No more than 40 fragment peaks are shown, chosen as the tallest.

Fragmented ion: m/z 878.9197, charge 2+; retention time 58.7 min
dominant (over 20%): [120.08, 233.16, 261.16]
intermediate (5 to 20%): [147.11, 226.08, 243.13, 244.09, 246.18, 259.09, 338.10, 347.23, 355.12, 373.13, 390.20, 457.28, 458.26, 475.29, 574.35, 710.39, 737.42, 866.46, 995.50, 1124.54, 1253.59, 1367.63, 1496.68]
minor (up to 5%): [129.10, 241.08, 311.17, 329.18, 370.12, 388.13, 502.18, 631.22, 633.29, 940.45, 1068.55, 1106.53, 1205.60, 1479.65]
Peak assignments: 147.11 (y1 +K), 246.18 (y2 +V), 347.23 (y3 +T), 475.29 (y4 +Q), 574.35 (y5 +V), 737.42 (y6 +Y), 866.46 (y7 +E), 995.50 (y8 +Q[Deamidated]), 1124.54 (y9 +E), 1253.59 (y10 +E), 1367.63 (y11 +N), 1496.68 (y12 +E), 261.16 (b2 +FI), 390.20 (b3 +E), 633.29 (b5 +NE), 129.10 (y1-H2O), 457.28 (y4-H2O), 458.26 (y4-NH3), 1106.53 (y9-H2O), 1479.65 (y12-NH3), 233.16 (a2), 226.08 (int(EN-H2O)), 241.08 (int(EE-H2O)), 243.13 (int(IE)), 244.09 (int(EN)), 259.09 (int(EE)), 311.17 (int(VQT-H2O)), 329.18 (int(VQT)), 355.12 (int(ENE-H2O)), 370.12 (int(EEQ[Deamidated]-H2O)), 373.13 (int(ENE)), 388.13 (int(EEQ[Deamidated])), 502.18 (int(ENEE)), 120.08 (immonium F)
Best match: FIENEEQ[Deamidated]EYVQTVK 99%
Modifications: deamidation on Q7
Theoretical neutral mass: 1755.8203 Da
Precursor mass error: +2.6 ppm
From protein: Annexin A1 (ANXA1, P04083)
Residues: 13-26
Species: Homo sapiens

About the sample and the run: This one is from Homo sapiens. Experimental condition: clinical group: histologically normal; time: adult; material: gallbladder; extract: basic reversed-phase peptide fractionation; method: basic reversed-phase fractionation, LTQ Orbitrap Elite; fraction: 21. The spectra were recorded with HCD fragmentation.